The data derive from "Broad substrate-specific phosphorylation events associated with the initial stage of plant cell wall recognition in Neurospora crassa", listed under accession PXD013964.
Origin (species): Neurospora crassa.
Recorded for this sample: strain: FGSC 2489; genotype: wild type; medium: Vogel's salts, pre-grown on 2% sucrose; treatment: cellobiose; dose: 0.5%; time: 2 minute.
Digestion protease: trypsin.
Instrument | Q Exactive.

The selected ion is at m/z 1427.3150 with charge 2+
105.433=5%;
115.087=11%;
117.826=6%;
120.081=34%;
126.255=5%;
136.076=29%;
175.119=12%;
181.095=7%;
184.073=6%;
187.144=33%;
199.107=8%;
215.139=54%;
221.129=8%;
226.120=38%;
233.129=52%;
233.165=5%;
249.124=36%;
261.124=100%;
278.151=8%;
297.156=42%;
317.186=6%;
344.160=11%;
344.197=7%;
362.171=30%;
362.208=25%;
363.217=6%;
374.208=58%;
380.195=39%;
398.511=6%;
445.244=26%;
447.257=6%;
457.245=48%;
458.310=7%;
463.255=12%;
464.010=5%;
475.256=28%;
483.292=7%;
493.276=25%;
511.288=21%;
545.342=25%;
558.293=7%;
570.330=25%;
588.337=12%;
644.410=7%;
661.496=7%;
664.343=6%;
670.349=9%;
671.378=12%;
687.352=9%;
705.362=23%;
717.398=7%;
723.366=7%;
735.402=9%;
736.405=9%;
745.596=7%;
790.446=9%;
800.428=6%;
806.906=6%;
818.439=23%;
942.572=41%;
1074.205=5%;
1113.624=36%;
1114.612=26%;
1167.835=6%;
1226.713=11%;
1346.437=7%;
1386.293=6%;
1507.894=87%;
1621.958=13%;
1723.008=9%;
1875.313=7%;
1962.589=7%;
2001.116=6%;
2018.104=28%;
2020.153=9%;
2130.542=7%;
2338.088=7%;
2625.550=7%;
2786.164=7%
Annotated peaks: y1 +R (175.119), y4 +GIL (458.310), y5 +S (545.342), y6 +V (644.410), y9 +GQL (942.572), y12 +LGN (1226.713), y15 +PAL (1507.894), b2 +TL (215.139), b3 +F (362.208), b4 +T (463.255), b6 +PY (723.366), b3-H2O (344.197), b4-H2O (445.244), b6-H2O (705.362), b7-H2O (818.439), a2 (187.144), int. PQA (297.156), int. TPY-H2O (344.160), int. TPY (362.171), int. PYL (374.208), int. TPYL (475.256), int. PQATL (511.288), imm F (120.081), imm Y (136.076)
Sequence: TLFTPYLPQATLPALLGNGQLVSGILR
Certainty: probable
Modifications: none
Calculated mass: 2852.6164 Da
Backbone bonds with an ion: 11 of 26
Protein: Cell wall biogenesis protein phosphatase Ssd1 (gul-1, Q1K842)
Protein positions: 418-444
Measured neutral mass: 2852.615 Da